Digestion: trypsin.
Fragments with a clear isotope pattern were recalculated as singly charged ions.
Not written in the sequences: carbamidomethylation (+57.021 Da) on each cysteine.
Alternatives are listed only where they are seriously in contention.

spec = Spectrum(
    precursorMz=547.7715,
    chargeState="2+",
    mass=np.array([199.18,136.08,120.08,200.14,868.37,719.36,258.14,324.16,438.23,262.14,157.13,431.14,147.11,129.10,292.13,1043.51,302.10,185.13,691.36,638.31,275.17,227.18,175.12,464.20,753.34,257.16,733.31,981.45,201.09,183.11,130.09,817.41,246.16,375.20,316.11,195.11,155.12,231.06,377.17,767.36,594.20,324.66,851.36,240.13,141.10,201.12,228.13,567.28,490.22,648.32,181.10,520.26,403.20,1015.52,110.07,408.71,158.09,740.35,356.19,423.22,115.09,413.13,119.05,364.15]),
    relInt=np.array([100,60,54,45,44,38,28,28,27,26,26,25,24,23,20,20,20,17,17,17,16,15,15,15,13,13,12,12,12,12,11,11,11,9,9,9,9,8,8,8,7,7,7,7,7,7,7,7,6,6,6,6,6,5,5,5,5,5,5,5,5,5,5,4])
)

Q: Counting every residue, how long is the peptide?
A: It contains 9 residues.

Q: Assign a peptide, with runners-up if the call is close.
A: LLDDAEYQK
Est. probability: 99%

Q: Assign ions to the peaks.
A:
* 199.18 = a2
* 136.08 = imm(Y)
* 868.37 = y7
* 258.14 = y2-NH3
* 438.23 = y3
* 431.14 = internal DDAE
* 147.11 = y1
* 129.10 = y1-H2O
* 302.10 = internal DDA
* 638.31 = y5
* 275.17 = y2
* 227.18 = b2
* 753.34 = y6
* 257.16 = y2-H2O
* 981.45 = y8
* 130.09 = y1-NH3
* 316.11 = internal DAE
* 567.28 = y4
* 364.15 = internal AEY